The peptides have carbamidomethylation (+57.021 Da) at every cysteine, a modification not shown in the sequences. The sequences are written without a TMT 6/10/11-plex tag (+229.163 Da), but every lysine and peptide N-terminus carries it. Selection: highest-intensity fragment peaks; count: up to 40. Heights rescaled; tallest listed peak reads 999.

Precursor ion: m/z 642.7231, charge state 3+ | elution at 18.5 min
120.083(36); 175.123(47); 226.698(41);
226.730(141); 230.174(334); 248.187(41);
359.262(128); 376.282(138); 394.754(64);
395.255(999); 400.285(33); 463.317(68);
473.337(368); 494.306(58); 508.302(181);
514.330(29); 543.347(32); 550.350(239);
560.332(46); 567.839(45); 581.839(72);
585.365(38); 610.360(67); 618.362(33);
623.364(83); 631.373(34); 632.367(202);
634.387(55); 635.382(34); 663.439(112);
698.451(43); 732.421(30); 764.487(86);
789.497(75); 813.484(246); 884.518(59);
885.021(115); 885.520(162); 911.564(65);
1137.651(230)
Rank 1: SKDPEFTISSK (confidence 0.99)
Error: +20.6 ppm; Intensity explained: 64%; Observed mass: 1925.147 Da; Order not shown by the fragments: S1-D3, P4-E5
Ion assignments: y1 at 376.282, y2 at 463.317, y3 at 550.350, y4 at 663.439, y5 at 764.487, y6 at 911.564, y8 at 1137.651, b3 at 789.497, b3^2 at 395.255, b5^2 at 508.302, b6^2 at 581.839, b7^2 at 632.367, b9^2 at 732.421, y1-NH3 at 359.262, y8-H2O^2 at 560.332, b7-H2O^2 at 623.364, immonium F at 120.083, intact tag at 230.174

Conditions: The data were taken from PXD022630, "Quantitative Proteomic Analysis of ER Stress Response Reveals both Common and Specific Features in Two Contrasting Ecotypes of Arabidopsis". Taxonomy: Arabidopsis thaliana. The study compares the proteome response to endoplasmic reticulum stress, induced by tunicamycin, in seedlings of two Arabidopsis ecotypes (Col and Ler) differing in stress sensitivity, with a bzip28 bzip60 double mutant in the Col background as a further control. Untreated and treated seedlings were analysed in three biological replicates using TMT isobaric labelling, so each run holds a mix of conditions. Recorded for this sample: material: whole seedlings. Cleavage enzyme: trypsin. The peptide ions were fragmented by HCD; the mass spectrometer was Q Exactive.